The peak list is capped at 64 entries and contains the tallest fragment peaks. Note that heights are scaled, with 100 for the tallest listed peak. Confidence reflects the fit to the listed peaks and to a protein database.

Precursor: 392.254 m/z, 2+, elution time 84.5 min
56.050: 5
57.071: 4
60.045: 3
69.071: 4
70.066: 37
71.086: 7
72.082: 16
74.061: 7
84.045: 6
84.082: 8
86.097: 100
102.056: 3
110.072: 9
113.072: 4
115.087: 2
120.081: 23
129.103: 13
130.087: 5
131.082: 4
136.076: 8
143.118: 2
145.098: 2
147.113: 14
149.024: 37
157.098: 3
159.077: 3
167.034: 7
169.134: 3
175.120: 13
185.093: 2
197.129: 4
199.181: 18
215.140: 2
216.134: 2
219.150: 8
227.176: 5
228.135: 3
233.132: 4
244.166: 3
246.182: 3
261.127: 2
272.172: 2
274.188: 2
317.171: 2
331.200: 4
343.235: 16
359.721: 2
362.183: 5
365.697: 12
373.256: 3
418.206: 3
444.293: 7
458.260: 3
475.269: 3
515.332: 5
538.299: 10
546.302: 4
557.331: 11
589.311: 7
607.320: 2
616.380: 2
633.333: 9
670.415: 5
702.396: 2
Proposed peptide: LLVDPVK (99%)
Modifications: none
Elemental formula: C37H66N8O10
Theoretical neutral mass: 782.4902 Da
Cleavages seen: 6 of 6
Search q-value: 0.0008
Neutral mass: 782.493 Da
Residues the ladder does not order: none
Marked peaks: 70.066 (imm P), 72.082 (imm V), 84.082 (imm K-NH3), 86.097 (imm L/I), 129.103 (y1-H2O+), 130.087 (y1-NH3+), 147.113 (y1+), 169.134 (internal PV-CO), 197.129 (internal PV), 199.181 (a2+), 227.176 (b2+), 246.182 (y2+), 343.235 (y3+), 458.260 (y4+), 557.331 (y5+), 670.415 (y6+)
Probable second peptide in the scan: ELHINLIPSKQDR, charge 4, m/z 391.47; its peaks: 175.120 (y1+), 418.206 (y3+), 546.302 (y4+), 607.320 (b5+), 633.333 (y5+)

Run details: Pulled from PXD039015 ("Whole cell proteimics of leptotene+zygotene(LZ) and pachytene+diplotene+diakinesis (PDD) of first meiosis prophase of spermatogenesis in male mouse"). Taxonomy: Mus musculus. Digested with trypsin. MS instrument: Q Exactive Plus | fragmentation: HCD.